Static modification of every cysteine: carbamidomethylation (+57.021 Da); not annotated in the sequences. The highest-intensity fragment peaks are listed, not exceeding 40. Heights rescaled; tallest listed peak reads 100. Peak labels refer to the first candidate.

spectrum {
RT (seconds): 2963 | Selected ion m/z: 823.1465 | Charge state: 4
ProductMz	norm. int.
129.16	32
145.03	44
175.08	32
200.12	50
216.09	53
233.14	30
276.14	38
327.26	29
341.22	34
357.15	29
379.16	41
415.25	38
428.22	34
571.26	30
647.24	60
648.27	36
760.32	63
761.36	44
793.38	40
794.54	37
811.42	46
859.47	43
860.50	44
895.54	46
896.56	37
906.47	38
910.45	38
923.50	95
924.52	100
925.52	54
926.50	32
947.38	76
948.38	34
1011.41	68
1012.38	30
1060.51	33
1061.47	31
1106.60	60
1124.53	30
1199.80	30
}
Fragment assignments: 145.03 is b2 | 175.08 is y1 | 216.09 is b3 | 276.14 is y2 | 327.26 is y5 2+ | 415.25 is b5 | 910.45 is y8 | 1011.41 is y9 | 1012.38 is y9 isotope | 1124.53 is y10 | 1199.80 is y21 2+
Top hit: SGAQAVCFAPDKQQVDVINHLTGEAM(ox)TETR (highly likely)
Formula: C137H221N41O49S2; Precursor mass error: +2.0 ppm; Explained intensity: 24%; Bonds covered: 10 of 29; Organism: Escherichia coli; Neutral mass: 3288.557 Da

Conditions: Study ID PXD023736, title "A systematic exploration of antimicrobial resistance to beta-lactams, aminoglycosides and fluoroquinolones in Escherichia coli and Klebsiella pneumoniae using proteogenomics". Sample species: Escherichia coli. Recorded for this sample: material: cell pellet; medium: Mueller-Hinton II broth; time: overnight culture. Protease for the digest: trypsin. Instrument used: Orbitrap Fusion Lumos. Fragmentation used: HCD. The fragment scans are low resolution (about ±0.5 m/z).